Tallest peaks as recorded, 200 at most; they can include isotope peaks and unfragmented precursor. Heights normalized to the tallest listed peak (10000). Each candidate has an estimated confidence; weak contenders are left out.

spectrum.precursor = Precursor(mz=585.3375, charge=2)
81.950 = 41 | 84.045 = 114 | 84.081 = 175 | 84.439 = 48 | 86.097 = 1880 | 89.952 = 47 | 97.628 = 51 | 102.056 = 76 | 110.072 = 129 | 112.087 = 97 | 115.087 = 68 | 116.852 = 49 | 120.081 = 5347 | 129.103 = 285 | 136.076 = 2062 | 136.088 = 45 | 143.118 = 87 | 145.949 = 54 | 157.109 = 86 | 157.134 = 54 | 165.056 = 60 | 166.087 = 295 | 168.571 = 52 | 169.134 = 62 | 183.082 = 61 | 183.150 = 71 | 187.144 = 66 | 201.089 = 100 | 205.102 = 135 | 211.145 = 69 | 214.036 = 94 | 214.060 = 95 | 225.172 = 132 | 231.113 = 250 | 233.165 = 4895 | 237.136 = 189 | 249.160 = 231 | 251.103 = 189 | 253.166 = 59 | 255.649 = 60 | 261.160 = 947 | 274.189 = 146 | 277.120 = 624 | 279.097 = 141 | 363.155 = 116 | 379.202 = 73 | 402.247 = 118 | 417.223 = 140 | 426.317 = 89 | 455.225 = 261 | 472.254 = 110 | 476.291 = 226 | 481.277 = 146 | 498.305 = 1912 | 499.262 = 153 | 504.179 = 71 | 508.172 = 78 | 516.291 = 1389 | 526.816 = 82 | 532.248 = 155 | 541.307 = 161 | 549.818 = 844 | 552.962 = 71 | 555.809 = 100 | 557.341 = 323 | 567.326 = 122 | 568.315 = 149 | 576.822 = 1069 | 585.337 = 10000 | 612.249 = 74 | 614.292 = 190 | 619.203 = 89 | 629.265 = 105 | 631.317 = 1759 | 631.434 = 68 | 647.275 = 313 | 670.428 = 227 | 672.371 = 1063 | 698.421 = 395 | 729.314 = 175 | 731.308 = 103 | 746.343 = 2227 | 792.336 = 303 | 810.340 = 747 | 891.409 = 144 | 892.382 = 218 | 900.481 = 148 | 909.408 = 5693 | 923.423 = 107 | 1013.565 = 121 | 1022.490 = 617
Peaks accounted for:
y4 472.254
y6 672.371
y8 900.481
y9 1013.565
b4 498.305
b6 698.421
b8++ 476.291
y2-H2O 201.089
y4-NH3 455.225
b2-NH3 253.166
b4-NH3 481.277
b5-H2O 567.326
b5-NH3 568.315
a6 670.428
parent-NH3++ 576.822
parent++ 585.337
immonium E-H2O 84.045
immonium L/I 86.097
immonium E 102.056
immonium R-NH3 112.087
Peptide: RLLDSLPREA [0.99]
PTMs: none; Elemental formula: C50H88N16O16; Calculated monoisotopic mass: 1168.6564 Da; Mass error: +3.4 ppm; Neutral mass: 1168.660 Da; Order taken from the database: L3-D4, S5-L6, P7-R8, E9-A10
Likely interfering peptide: FLYDDNQRV (2+, m/z 585.29): b2 261.160, y2 274.189, y3 402.247, y4 516.291, y5 631.317, y6 746.343, y7 909.408, y8 1022.490

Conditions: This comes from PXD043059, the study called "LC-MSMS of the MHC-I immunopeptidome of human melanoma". Sample from Homo sapiens. Sample details: extract: MHC class I immunoprecipitated peptides. Proteolytic digestion was not part of the sample preparation. Which instrument? orbitrap.